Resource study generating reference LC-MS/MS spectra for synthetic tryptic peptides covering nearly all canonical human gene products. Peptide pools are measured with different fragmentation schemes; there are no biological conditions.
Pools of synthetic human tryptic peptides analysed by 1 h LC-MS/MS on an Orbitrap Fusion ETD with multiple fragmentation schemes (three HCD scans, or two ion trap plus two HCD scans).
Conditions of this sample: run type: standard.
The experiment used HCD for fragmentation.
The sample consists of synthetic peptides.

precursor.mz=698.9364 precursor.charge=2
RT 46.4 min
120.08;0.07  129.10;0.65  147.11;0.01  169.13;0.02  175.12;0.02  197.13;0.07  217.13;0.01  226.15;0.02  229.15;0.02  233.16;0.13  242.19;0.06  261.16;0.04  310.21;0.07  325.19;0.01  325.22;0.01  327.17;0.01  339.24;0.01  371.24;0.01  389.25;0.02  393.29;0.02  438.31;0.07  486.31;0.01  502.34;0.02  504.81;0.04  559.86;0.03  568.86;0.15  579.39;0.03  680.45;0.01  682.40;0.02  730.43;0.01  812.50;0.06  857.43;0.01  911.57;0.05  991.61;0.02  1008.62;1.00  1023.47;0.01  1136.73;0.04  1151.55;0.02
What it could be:
* FLKPVIPNLLSR: 0.90
Modified residues: none
Calculated monoisotopic mass: 1395.8602 Da
Precursor error: -1.4 ppm
Cleavages seen: 5 of 11
Measured neutral mass: 1395.858 Da
Order taken from the database: F1-L2, I6-S11
Marked peaks: 175.12 y1; 812.50 y7; 911.57 y8; 1008.62 y9; 504.81 y9²⁺; 568.86 y10²⁺; 261.16 b2; 389.25 b3; 486.31 b4; 371.24 b3-H2O; 680.45 b6-H2O; 559.86 b10-NH3²⁺; 233.16 a2; 169.13 internal PV-CO; 197.13 internal PV; 226.15 internal KP; 242.19 internal LK; 310.21 internal PVI; 325.19 internal IPN; 325.22 internal KPV; 339.24 internal LKP; 120.08 immonium F